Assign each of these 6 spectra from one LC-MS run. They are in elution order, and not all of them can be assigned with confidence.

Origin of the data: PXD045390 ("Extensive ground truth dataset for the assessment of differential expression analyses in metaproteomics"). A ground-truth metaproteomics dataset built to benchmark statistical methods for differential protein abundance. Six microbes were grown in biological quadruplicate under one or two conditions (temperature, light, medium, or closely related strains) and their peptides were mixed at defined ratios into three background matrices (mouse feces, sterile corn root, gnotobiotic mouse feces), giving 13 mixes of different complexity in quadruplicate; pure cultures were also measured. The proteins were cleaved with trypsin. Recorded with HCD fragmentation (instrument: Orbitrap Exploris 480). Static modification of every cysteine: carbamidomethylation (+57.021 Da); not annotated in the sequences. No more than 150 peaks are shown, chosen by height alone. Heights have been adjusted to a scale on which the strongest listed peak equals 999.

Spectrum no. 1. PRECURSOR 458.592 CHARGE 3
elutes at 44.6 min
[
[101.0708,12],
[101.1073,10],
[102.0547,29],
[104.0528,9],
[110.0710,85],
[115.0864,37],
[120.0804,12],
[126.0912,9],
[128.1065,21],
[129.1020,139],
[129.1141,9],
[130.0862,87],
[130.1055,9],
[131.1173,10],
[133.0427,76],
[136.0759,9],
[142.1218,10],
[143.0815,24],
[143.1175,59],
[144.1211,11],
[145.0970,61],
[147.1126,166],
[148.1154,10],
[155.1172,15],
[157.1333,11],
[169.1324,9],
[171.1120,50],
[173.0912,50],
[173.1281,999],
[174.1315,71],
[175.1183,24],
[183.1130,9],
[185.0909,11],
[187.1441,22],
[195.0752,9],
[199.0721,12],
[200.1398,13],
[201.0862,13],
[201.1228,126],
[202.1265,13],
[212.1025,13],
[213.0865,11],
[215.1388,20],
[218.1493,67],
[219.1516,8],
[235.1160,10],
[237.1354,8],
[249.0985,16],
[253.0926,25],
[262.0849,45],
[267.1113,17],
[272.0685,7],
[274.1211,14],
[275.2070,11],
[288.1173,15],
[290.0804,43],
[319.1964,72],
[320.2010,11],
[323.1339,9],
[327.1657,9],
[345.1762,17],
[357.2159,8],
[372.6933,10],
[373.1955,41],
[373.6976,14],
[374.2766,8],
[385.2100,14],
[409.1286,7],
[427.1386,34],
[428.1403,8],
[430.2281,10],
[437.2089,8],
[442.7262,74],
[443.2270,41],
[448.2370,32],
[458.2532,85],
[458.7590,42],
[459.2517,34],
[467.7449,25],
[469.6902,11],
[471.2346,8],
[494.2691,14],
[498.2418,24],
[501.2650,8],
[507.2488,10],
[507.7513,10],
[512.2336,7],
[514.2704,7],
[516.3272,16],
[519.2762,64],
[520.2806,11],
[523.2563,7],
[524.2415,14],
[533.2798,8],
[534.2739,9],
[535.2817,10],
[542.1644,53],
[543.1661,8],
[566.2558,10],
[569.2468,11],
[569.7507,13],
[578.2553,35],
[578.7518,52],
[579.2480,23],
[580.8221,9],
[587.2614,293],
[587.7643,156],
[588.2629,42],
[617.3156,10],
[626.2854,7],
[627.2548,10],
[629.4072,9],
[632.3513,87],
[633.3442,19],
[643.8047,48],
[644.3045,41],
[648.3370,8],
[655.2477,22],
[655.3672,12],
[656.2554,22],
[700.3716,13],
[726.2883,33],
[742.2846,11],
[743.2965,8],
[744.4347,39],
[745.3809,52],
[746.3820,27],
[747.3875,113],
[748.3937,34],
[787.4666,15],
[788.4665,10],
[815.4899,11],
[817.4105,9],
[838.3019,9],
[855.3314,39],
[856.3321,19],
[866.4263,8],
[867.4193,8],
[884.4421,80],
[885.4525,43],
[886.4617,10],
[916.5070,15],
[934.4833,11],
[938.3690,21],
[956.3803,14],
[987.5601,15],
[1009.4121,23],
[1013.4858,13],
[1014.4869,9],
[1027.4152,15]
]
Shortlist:
#1 LTTAAENDALVKK [probable, 90%]
Taxon: Rhizobium johnstonii
Ions assigned: 101.1073 [imm(K)], 102.0547 [imm(E)], 129.1020 [y1-H2O], 130.0862 [y1-NH3], 130.1055 [y1-H2O 13C], 147.1126 [y1], 148.1154 [y1 13C], 187.1441 [a2], 215.1388 [b2], 275.2070 [y2], 374.2766 [y3], 787.4666 [y7], 788.4665 [y7 13C], 916.5070 [y8]
Probable co-eluting peptide: SLCEHDLAETAK (3+, m/z 458.55): 201.1228 [b2], 218.1493 [y2], 319.1964 [y3], 448.2370 [y4], 519.2762 [y5], 627.2548 [b5], 742.2846 [b6], 747.3875 [y7], 884.4421 [y8], 1013.4858 [y9]

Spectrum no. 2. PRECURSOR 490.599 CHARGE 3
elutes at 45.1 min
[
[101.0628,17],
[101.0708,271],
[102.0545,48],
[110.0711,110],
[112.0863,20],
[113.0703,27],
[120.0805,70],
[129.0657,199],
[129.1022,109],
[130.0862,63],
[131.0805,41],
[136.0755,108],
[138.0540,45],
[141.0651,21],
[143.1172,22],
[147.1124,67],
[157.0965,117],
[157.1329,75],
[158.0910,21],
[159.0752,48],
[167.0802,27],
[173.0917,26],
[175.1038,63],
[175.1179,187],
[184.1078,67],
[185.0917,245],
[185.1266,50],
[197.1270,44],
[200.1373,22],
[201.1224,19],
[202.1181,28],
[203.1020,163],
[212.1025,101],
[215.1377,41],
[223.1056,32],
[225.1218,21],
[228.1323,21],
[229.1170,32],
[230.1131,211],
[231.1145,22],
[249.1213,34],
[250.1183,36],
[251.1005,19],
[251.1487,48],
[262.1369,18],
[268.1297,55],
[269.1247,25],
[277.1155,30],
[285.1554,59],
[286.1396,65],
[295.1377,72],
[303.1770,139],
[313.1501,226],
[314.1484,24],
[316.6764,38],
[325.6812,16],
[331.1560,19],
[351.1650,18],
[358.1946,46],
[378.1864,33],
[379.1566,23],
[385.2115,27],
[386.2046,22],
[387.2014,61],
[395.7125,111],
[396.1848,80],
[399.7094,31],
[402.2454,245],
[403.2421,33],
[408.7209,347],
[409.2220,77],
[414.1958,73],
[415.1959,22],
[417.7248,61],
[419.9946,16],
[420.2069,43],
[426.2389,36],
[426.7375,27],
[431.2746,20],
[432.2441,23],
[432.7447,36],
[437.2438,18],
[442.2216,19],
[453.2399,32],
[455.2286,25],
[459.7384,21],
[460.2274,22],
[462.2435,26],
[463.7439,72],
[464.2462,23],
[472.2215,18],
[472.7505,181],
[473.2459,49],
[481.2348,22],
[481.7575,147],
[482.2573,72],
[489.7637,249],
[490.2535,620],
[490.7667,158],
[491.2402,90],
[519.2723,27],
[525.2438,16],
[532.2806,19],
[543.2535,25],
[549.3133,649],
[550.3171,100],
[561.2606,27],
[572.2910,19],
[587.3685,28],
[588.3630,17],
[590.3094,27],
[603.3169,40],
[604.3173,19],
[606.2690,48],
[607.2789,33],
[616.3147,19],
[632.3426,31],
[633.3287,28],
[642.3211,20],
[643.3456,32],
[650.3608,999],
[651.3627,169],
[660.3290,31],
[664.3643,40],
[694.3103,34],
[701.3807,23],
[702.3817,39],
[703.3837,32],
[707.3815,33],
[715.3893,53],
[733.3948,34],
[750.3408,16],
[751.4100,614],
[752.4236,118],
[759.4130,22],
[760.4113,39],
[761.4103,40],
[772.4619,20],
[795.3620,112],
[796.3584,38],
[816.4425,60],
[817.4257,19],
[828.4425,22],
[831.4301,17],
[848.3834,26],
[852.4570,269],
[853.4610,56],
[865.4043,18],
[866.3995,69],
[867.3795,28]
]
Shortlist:
#1 AGAAAIAAGGPGSSGRAK [unlikely, 35%]
#2 something unlisted [likely, 65%]
Ions assigned: 101.0708 [a2], 112.0863 [imm(R-NH3)], 129.0657 [b2], 129.1022 [y1-H2O], 130.0862 [y1-NH3], 147.1124 [y1], 201.1224 [y2-NH3], 303.1770 [y6(2+)], 399.7094 [y9-H2O(2+)], 408.7209 [y9(2+)], 409.2220 [y9(2+) 13C], 431.2746 [y4], 437.2438 [b6-H2O], 463.7439 [y11-H2O(2+)], 464.2462 [y11-H2O(2+) 13C], 472.7505 [y11(2+)], 759.4130 [y8], 816.4425 [y9]

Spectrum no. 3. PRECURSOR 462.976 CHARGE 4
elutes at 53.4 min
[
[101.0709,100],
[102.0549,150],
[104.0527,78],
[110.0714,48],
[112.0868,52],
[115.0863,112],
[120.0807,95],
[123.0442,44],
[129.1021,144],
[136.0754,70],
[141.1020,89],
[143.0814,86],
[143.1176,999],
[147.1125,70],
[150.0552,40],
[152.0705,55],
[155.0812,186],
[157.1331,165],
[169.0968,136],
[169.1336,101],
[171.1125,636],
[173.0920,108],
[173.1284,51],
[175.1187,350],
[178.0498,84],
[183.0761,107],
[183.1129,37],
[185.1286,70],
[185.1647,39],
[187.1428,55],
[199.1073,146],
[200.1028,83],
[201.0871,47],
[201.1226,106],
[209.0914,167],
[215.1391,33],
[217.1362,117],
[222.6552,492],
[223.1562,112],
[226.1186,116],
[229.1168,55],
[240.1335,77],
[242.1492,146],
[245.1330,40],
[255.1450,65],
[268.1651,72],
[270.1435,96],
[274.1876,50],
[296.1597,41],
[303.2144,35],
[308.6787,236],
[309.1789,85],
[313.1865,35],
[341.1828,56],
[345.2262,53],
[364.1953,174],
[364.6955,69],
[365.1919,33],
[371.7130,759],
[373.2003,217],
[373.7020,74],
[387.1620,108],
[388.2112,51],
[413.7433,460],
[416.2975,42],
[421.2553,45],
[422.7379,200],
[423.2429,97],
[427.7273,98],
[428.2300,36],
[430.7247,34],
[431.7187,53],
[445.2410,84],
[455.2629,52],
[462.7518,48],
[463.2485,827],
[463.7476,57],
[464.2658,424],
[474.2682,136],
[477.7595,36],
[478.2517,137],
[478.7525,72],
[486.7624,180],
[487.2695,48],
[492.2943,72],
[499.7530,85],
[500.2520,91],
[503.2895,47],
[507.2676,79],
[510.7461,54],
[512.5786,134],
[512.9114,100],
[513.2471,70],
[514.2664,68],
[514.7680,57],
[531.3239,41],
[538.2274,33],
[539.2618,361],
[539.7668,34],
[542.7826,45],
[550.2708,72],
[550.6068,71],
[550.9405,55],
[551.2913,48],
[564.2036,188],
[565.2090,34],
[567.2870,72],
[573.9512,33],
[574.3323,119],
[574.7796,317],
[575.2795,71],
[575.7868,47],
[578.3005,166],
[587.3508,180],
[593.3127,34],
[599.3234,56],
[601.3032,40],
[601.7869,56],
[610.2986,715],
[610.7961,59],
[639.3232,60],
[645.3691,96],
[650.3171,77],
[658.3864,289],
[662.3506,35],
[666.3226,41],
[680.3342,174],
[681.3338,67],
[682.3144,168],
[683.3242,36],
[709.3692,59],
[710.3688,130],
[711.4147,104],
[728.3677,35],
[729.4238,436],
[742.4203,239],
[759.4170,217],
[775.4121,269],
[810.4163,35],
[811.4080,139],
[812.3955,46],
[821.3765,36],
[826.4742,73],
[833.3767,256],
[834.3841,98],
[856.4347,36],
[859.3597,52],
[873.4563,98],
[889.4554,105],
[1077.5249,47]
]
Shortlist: no peptide assigned
Several fragments fit a peptide of similar m/z: AVAAGMNPM[Oxidation]DLKR (3+, m/z 463.90): 171.1125 [b2], 175.1187 [y1], 242.1492 [b3], 303.2144 [y2], 313.1865 [b4], 416.2975 [y3], 531.3239 [y4], 775.4121 [y6], 889.4554 [y7], 1077.5249 [y9]

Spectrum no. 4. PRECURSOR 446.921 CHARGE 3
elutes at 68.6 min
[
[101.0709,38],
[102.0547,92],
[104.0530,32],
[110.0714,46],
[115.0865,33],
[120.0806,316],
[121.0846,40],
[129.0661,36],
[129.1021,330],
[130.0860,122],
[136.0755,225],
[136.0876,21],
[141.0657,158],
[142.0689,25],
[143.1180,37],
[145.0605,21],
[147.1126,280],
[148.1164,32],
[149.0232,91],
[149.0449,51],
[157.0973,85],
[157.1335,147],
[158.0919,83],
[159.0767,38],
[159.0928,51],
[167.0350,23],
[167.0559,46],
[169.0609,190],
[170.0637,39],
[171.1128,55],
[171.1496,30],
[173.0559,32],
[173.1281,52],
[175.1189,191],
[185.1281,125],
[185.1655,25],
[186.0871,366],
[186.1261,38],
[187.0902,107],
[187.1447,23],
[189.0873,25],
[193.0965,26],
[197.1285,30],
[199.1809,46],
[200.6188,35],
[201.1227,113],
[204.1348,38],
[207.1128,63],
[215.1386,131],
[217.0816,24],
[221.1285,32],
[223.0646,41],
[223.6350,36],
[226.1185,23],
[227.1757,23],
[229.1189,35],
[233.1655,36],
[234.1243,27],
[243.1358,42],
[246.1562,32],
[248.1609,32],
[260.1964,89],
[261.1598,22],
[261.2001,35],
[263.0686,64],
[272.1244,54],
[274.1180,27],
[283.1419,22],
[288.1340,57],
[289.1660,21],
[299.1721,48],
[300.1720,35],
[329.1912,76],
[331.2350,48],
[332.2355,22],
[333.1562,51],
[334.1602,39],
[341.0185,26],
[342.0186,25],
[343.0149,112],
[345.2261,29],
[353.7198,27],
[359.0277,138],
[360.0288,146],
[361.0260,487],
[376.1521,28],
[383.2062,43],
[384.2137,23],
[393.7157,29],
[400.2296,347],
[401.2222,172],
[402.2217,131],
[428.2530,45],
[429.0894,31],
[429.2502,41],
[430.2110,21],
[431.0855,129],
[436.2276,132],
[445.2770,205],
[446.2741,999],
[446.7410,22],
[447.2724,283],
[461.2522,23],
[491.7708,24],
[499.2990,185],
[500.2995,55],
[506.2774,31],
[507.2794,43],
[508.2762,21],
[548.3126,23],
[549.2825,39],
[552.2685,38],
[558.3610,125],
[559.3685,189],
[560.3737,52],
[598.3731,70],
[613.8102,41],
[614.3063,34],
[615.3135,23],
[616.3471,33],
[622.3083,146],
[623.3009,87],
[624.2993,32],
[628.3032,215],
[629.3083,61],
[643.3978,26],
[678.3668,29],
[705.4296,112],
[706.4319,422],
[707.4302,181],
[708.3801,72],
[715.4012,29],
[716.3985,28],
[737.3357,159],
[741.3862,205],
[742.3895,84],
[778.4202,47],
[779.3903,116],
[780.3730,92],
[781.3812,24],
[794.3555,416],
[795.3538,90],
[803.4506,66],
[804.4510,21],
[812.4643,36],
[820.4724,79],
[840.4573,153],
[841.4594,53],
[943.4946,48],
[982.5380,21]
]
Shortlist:
#1 ARDGLDLVVPQR [likely, 80%]
#2 something unlisted [unlikely, 20%]
Ions assigned: 101.0709 [imm(Q)], 158.0919 [y1-NH3], 175.1189 [y1], 200.6188 [y3(2+)], 383.2062 [y3-NH3], 400.2296 [y3], 499.2990 [y4], 500.2995 [y4 13C], 598.3731 [y5], 628.3032 [b6], 629.3083 [b6 13C], 741.3862 [b7], 742.3895 [b7 13C], 812.4643 [a8], 840.4573 [b8], 841.4594 [b8 13C]
Probable co-eluting peptide: VGDWFNR (2+, m/z 447.22): 157.0973 [b2], 272.1244 [b3], 436.2276 [y3], 622.3083 [y4], 737.3357 [y5], 794.3555 [y6]

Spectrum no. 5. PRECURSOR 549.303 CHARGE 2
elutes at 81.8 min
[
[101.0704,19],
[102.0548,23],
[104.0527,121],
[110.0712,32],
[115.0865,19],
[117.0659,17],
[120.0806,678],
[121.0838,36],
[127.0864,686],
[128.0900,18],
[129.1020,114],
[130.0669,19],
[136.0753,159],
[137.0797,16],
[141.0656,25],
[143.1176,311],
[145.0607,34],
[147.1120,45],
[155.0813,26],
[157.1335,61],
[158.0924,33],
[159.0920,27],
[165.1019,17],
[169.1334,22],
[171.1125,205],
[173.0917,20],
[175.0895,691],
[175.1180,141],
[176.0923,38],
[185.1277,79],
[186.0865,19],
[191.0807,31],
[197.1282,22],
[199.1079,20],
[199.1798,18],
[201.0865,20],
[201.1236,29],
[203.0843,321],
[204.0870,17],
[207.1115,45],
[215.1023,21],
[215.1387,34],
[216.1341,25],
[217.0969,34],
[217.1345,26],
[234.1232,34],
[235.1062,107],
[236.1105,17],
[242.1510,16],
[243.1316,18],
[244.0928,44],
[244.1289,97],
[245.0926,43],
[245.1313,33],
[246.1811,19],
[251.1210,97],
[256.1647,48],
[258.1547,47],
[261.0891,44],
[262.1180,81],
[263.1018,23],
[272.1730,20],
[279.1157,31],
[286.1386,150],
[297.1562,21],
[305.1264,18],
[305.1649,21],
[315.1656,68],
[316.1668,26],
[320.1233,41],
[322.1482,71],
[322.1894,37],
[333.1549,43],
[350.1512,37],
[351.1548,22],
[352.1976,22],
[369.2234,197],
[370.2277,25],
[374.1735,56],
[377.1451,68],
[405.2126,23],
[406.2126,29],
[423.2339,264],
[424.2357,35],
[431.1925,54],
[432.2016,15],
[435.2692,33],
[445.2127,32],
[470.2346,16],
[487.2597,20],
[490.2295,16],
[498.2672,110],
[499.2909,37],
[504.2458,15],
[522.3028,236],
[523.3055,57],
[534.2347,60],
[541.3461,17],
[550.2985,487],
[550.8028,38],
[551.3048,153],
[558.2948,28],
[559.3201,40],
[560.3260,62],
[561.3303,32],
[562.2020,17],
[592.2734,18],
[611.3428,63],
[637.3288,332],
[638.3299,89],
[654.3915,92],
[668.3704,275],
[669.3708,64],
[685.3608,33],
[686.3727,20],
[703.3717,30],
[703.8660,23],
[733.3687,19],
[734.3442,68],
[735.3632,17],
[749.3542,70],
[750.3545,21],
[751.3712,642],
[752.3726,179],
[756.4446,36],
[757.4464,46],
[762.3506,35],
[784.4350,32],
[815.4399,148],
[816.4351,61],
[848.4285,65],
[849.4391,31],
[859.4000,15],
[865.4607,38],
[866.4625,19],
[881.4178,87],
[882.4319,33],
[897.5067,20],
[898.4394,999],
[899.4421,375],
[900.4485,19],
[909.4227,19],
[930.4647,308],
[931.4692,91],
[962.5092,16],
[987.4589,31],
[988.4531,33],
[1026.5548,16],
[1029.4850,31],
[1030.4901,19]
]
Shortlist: no peptide assigned

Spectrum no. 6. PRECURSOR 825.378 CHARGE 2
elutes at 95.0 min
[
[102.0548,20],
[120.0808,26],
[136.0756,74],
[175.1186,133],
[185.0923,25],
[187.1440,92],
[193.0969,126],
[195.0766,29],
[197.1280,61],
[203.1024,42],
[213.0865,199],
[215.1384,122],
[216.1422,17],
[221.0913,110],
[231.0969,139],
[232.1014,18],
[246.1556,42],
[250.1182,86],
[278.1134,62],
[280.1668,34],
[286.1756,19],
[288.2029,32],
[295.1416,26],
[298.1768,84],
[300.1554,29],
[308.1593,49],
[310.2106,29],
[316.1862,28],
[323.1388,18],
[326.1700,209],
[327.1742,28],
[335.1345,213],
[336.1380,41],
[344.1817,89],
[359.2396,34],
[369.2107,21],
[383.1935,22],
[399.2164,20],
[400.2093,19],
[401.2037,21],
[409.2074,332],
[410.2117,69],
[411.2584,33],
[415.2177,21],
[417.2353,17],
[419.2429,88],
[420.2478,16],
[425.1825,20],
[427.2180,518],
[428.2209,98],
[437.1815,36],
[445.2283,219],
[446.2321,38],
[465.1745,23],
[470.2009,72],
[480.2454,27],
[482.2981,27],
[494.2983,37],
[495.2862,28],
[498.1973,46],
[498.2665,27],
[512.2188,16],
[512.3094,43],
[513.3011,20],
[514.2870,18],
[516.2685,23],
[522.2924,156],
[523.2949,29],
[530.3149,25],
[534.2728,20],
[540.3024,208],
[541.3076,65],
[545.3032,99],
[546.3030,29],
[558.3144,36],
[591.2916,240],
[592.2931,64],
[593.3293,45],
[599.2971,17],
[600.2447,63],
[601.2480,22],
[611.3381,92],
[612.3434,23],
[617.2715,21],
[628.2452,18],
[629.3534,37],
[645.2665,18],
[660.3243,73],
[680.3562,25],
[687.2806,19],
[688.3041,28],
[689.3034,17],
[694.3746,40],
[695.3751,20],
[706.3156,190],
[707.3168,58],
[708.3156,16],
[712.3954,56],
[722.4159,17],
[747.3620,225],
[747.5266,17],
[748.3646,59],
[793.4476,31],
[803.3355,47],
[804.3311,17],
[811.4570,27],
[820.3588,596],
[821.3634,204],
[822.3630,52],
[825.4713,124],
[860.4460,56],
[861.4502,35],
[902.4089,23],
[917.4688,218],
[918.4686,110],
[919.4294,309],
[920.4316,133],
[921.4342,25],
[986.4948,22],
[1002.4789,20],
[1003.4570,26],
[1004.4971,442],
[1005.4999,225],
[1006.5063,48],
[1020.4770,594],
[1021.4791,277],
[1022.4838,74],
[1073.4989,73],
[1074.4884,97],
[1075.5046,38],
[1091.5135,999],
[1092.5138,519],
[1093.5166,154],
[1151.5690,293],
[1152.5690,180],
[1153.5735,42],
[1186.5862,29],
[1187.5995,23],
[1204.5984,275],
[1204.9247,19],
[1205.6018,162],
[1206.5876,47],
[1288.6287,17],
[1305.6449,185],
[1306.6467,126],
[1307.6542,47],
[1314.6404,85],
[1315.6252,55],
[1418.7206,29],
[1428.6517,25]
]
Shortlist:
#1 GYNYFSGLSDGEIAR picked at isotope +1 [probable, 90%]
Ions assigned: 102.0548 [imm(E)], 120.0808 [imm(F)], 136.0756 [imm(Y)], 175.1186 [y1], 193.0969 [a2], 221.0913 [b2], 246.1556 [y2], 300.1554 [internal GEI], 335.1345 [b3], 336.1380 [b3 13C], 359.2396 [y3], 425.1825 [internal NYF], 470.2009 [a4], 498.1973 [b4], 545.3032 [y5], 546.3030 [y5 13C], 617.2715 [a5], 628.2452 [b5-NH3], 645.2665 [b5], 660.3243 [y6], 747.3620 [y7], 748.3646 [y7 13C], 860.4460 [y8], 861.4502 [y8 13C], 902.4089 [b8], 917.4688 [y9], 918.4686 [y9 13C], 986.4948 [y10-H2O], 1004.4971 [y10], 1005.4999 [y10 13C], 1006.5063 [y10 13C2], 1151.5690 [y11], 1152.5690 [y11 13C], 1153.5735 [y11 13C2], 1314.6404 [y12]